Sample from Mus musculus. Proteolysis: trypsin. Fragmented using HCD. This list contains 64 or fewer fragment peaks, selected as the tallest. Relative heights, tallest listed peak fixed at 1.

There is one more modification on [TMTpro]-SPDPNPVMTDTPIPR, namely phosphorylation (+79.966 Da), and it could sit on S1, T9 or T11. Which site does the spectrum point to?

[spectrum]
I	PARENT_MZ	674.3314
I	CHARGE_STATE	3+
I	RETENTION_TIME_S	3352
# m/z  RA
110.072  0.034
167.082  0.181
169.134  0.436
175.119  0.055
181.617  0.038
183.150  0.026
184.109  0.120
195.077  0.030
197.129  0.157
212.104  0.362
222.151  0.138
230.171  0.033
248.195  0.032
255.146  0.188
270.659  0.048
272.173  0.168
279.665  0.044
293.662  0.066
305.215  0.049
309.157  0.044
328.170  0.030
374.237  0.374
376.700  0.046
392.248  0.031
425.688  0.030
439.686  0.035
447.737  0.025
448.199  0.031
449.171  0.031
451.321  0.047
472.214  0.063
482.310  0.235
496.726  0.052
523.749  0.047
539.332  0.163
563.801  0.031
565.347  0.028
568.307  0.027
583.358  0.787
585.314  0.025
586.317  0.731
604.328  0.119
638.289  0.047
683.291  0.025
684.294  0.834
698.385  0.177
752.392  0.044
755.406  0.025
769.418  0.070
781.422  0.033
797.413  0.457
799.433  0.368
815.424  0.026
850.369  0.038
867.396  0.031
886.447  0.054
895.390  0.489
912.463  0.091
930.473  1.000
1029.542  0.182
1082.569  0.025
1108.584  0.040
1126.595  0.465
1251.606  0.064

b3 at 684.294, b5 at 895.390 and y8 at 930.473 will fit S1 but will not fit T9. Ion(s) y5 at 583.358, b3 at 684.294 and y8 at 930.473: match for S1, no match for T11. It sits on S1: [TMTpro]-S[Phospho]PDPNPVMTDTPIPR.

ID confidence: confident
Annotation: {"y8": 930.47, "b3": 684.29, "y5": 583.36, "b3-H3PO4": 586.32, "b5": 895.39, "y10": 1126.60, "b5-H3PO4": 797.41, "internal PV-CO": 169.13, "y7": 799.43, "internal PN": 212.10, "y4": 482.31, "y2-NH3": 255.15, "y9": 1029.54, "y6": 698.39, "y2": 272.17, "internal PV": 197.13, "internal PN-CO": 184.11, "y8-H2O": 912.46, "b1": 472.21, "y1": 175.12, "intact tag": 305.22, "internal PNP": 309.16, "y10-H2O": 1108.58, "y7-H2O": 781.42, "a5": 867.40, "internal MTDT": 449.17, "y10++": 563.80, "internal PVM": 328.17, "y5-H2O": 565.35}